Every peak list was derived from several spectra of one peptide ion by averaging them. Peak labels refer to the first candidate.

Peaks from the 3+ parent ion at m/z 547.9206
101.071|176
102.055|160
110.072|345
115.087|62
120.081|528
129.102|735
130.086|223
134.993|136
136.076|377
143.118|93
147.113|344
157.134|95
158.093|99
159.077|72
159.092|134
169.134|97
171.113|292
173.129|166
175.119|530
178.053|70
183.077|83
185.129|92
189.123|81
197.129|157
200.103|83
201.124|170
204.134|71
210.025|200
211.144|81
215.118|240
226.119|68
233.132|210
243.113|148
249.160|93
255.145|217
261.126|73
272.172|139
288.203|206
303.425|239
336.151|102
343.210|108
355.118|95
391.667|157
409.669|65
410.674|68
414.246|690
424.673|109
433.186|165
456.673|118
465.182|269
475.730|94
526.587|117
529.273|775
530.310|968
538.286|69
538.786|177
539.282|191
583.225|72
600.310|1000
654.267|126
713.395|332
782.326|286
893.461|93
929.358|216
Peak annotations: 175.119 (y1); 272.172 (y2); 343.210 (y3); 414.246 (y4); 529.273 (y5); 600.310 (y6); 713.395 (y7); 355.118 (b3); 583.225 (b5); 654.267 (b6); 782.326 (b7); 391.667 (b7^2+); 929.358 (b8); 465.182 (b8^2+); 158.093 (y1-NH3); 255.145 (y2-NH3); 456.673 (b8-NH3^2+); 526.587 (parent-CH4SO^3+); 157.134 (internal IA-CO); 185.129 (internal IA); 200.103 (internal AQ); 233.132 (internal M(+15.99)I-CO); 261.126 (internal M(+15.99)I); 101.071 (imm. Q); 110.072 (imm. H)
Ranked matches:
* GC(+57.02)HLDAQM(+15.99)IADAAPR (confidence 99%)
Mods: carbamidomethylation on C2 and oxidation on M8 | Explained intensity: 46% | Bonds covered: 11 of 14 | Source protein: Hydrogenase maturation factor HypB (hypB, P0AAN3) | Position in protein: 165-179 | Order taken from the database: G1-H3, L4-D5

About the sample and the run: The sample derives from Escherichia coli. These are HCD spectra.